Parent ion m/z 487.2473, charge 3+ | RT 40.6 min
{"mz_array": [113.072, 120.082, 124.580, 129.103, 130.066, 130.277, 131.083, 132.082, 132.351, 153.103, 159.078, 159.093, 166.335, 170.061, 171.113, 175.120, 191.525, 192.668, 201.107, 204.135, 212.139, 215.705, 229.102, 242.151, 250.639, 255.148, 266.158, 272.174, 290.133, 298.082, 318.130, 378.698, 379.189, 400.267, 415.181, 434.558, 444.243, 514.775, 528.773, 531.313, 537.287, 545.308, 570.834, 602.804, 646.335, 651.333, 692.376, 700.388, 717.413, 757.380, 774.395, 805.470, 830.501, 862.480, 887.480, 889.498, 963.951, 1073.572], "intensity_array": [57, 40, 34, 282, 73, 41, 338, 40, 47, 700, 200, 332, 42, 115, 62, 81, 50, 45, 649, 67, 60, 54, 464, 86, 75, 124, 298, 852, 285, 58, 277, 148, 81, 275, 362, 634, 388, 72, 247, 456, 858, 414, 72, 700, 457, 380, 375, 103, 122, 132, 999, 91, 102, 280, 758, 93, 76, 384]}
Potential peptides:
1. ASPMWLQDMKPR | 99%
PTMs: none; Chemical formula: C64H102N18O17S2; Error: +6.1 ppm; Share of listed intensity explained: 75%; Bonds covered: 10 of 11; Protein match: V-set and transmembrane domain-containing protein 2A (VSTM2A, Q8TAG5); Position in protein: 162-173; Protein's organism: Homo sapiens; Neutral mass: 1458.720 Da
Peaks accounted for:
131.083 → a2
159.078 → b2
159.093 → immonium W
175.120 → y1
201.107 → internal-PM-28
229.102 → internal-PM
242.151 → internal-LQ
255.148 → y2-17
266.158 → y4^2
272.174 → y2
290.133 → internal-MW-28
318.130 → internal-MW
378.698 → y6-18^2
379.189 → y6-17^2
400.267 → y3
415.181 → internal-PMW
434.558 → y10^3
444.243 → y7^2
528.773 → y8-17^2
531.313 → y4
537.287 → y8^2
602.804 → y9^2
646.335 → y5
651.333 → y10^2
757.380 → y6-17
774.395 → y6
887.480 → y7
1073.572 → y8

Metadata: Source organism: Homo sapiens. Dissociation method: HCD.